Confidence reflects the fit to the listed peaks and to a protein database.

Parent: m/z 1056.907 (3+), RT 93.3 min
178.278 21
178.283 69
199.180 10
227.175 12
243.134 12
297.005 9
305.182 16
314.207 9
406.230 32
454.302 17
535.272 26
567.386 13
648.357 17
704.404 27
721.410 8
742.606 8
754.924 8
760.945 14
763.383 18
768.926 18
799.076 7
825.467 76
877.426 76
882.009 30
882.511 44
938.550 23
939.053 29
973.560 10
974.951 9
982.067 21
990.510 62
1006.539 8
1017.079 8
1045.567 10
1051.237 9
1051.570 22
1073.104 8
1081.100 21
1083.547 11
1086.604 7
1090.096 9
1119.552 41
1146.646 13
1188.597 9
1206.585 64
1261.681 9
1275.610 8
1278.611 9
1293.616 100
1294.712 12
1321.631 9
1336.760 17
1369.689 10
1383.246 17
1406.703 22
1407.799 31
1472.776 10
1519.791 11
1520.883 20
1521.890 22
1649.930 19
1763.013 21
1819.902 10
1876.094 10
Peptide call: LLLNILINHEYAIELLSSEINDIETGTK (very high)
Monoisotopic mass: 3167.6966 Da
Share of listed intensity explained: 78%
Cleavages seen: 18 of 27
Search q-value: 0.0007
Residues whose order the peaks leave open: L3-N4, L6-Y11, G26-K28
Annotated peaks: y12 = 1293.616; b14²⁺ = 825.467; y8 = 877.426; y11 = 1206.585; y9 = 990.510; b15²⁺ iso1 = 882.511; y10 = 1119.552; y4 = 406.230; b12 = 1407.799; b15²⁺ = 882.009; b16²⁺ iso1 = 939.053; b12²⁺ = 704.404; y5 = 535.272; b16²⁺ = 938.550; y13 = 1406.703; b13 iso1 = 1521.890; prec-NH3³⁺ iso1 = 1051.570; b15 = 1763.013; b19-H2O²⁺ = 1081.100; b17²⁺ = 982.067; b13 = 1520.883; b14 = 1649.930; y7 = 763.383; y6 = 648.357; b11 = 1336.760; b4 = 454.302; y3 = 305.182; b13²⁺ = 760.945; b5 = 567.386; b20²⁺ = 1146.646; IE internal = 243.134; b2 = 227.175; y14 = 1519.791; b16 = 1876.094; a2 = 199.180; b17-NH3²⁺ = 973.560; prec-NH3³⁺ = 1051.237; b19²⁺ = 1090.096; LLS internal = 314.207; y12-H2O = 1275.610; b18-NH3²⁺ = 1017.079

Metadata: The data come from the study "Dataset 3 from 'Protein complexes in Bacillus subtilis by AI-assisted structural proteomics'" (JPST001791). Material from Bacillus subtilis subsp. subtilis str. 168 was analysed. The sample: strain: 168; material: cells, soluble proteome; treatment: in-cell crosslinking with DSSO; extract: crosslinked peptides enriched by cation exchange and size exclusion chromatography. The digestion used trypsin. The instrument used was Orbitrap Fusion Lumos.